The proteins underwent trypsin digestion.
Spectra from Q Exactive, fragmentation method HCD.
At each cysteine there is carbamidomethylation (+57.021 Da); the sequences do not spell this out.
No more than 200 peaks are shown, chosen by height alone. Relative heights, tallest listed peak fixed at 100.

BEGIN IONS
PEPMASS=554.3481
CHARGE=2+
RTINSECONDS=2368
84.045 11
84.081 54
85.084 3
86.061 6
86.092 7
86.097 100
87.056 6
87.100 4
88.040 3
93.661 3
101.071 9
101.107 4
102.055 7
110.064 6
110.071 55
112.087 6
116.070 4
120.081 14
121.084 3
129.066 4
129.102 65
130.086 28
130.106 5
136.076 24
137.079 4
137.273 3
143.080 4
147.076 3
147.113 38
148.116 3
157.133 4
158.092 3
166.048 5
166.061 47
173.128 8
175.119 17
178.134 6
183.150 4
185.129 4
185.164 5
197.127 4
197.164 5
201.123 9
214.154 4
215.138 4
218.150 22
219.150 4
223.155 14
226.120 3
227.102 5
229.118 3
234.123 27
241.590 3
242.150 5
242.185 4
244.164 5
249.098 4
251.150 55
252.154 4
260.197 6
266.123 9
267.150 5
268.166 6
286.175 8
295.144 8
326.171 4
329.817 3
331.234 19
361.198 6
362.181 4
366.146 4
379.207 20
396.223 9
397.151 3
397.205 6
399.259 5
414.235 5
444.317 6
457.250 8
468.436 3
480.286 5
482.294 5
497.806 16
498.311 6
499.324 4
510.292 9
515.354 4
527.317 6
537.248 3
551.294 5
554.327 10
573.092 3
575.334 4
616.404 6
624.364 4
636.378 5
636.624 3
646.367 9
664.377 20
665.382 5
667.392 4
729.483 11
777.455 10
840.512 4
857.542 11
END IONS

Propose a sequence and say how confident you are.
IHQLTAILAK - 0.99

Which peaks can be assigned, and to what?
84.045: Q-NH3 immonium
84.081: K-NH3 immonium
85.084: K-NH3 immonium iso1
86.097: L/I immonium
87.100: L/I immonium iso1
101.071: Q immonium
101.107: K immonium
110.071: H immonium
129.102: y1-H2O
130.086: y1-NH3
130.106: y1-H2O iso1
147.113: y1
148.116: y1 iso1
157.133: int(AI-CO)
185.129: int(AI)
197.127: int(LT-H2O)
201.123: y2-NH3
214.154: int(QL-CO)
215.138: int(LT)
218.150: y2
223.155: a2
242.150: int(QL)
251.150: b2
252.154: b2 iso1
266.123: int(HQ)
268.166: int(LTA-H2O)
286.175: int(LTA)
331.234: y3
361.198: b3-H2O
362.181: b3-NH3
379.207: b3
399.259: int(LTAI)
414.235: int(QLTA)
444.317: y4
497.806: y9 2+
498.311: y9 2+ iso1
515.354: y5
575.334: b5-H2O
616.404: y6
636.378: a6
646.367: b6-H2O
664.377: b6
665.382: b6 iso1
729.483: y7
777.455: b7
840.512: y8-NH3
857.542: y8

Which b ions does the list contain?
b2, b3, b6 and b7.

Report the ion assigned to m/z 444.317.
The peak at m/z 444.317 is y4: the last 4 residues (ILAK), charge 1+.